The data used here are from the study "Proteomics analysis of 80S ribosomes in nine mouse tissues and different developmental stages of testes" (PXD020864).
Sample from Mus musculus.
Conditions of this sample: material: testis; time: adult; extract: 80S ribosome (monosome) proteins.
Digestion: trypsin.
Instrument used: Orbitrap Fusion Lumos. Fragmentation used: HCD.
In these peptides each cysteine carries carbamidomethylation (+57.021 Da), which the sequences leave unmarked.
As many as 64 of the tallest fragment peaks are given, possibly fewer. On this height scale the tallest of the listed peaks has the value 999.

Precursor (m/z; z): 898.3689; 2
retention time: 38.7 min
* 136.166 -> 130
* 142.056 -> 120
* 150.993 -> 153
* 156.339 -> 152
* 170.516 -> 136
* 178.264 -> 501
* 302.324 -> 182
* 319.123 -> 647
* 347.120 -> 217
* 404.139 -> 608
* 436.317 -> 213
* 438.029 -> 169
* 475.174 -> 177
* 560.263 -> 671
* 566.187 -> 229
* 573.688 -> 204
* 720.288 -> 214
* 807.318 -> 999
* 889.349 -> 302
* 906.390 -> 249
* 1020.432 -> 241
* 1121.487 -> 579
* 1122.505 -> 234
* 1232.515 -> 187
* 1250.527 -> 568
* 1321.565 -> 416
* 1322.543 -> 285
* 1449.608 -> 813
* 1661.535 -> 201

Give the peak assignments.
319.12 [a2], 347.12 [b2], 404.14 [b3], 475.17 [b4], 560.26 [y4], 720.29 [y5], 807.32 [y6], 889.35 [precursor-H2O^2], 906.39 [y7], 1020.43 [y8], 1121.49 [y9], 1232.52 [y10-H2O], 1250.53 [y10], 1321.57 [y11], 1449.61 [y13]

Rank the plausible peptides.
CWGAAETNVSCPQCR (0.99)

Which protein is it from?
Zinc finger protein RFP (Trim27, Q62158), residues 43 to 57.

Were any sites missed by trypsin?
None were missed.

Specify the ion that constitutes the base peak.
Assignment for m/z 807.318: y6, i.e. the last 6 residues (SCPQCR), charge 1+.

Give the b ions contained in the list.
b2, b3 and b4.